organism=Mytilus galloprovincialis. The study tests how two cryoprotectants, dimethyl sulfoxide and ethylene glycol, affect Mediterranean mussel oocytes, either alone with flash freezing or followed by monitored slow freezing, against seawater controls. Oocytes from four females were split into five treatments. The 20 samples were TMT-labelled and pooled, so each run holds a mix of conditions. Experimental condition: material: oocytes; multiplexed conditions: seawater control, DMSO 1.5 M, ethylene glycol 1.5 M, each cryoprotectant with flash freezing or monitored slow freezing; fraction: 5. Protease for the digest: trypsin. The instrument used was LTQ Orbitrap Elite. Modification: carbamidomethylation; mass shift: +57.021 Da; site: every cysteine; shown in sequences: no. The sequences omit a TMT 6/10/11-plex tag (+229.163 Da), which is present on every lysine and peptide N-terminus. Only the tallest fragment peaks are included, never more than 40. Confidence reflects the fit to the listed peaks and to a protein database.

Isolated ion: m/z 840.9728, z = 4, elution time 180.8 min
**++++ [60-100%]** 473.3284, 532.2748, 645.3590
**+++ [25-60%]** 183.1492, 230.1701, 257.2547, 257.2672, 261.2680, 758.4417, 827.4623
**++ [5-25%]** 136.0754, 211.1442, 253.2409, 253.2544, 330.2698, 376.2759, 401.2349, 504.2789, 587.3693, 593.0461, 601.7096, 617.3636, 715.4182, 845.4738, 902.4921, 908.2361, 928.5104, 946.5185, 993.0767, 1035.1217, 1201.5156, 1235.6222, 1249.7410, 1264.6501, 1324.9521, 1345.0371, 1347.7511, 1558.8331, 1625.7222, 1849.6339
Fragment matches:
b4	645.3590
y2	473.3284
b3	532.2748
b5	758.4417
whole tag	230.1701
internal-PI-CO	183.1492
b6-H2O	827.4623
b2	401.2349
b7	946.5185
internal-EDIK	715.4182
b6	845.4738
a3	504.2789
b7-H2O	928.5104
y1	376.2759
a4	617.3636
internal-PI	211.1442
y3	587.3693
immonium Y	136.0754
Matches:
1. GNMLLSTPILEDIKIEYDVNGNPK | probable
Modified residues: only the fixed ones
Monoisotopic mass: 3359.8619 Da
Precursor error: +0.1 ppm
Explained intensity: 65%
Bond coverage: 9 of 23
Organism: Mytilus galloprovincialis
Observed mass: 3359.862 Da
Order taken from the database: G1-N2, P8-G21